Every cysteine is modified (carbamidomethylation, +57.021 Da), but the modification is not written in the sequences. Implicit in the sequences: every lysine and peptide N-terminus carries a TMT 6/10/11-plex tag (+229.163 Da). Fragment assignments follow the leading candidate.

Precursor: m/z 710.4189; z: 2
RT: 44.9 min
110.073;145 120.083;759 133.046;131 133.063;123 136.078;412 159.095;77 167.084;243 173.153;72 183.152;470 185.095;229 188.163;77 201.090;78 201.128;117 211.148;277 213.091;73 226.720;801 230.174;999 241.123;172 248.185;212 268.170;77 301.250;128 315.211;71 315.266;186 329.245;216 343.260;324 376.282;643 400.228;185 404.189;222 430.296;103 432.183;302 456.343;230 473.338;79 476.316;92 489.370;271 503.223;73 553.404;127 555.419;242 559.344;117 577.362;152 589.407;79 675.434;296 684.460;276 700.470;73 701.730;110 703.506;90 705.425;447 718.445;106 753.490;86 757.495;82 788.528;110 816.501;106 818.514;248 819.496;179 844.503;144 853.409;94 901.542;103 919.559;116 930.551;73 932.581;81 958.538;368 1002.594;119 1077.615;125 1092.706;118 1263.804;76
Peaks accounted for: 133.063 y1 +N, 400.228 y4 +PLG, 343.260 b1 +L, 430.296 b2 +S, 577.362 b3 +F, 705.425 b4 +Q, 818.514 b5 +L, 919.559 b6 +T, 901.542 b6-H2O, 1002.594 b7-H2O, 315.266 a1, 268.170 internal PLG, 120.083 Imm-F, 230.174 tag ion
ID: LSFQLTTPLGN
ID confidence: secure, 99%
PTMs: only the fixed ones; Molecular formula: C62[13C]4H107N14[15N]O19; Calculated mass: 1418.7972 Da; Error: +18.3 ppm; Observed mass: 1418.823 Da

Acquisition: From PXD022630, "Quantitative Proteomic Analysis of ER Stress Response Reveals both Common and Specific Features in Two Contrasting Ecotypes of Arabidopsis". The biological material was derived from Arabidopsis thaliana. Sample conditions: material: whole seedlings. The protein sample was treated with trypsin for digestion. Mass spectrometer Q Exactive, fragmentation HCD.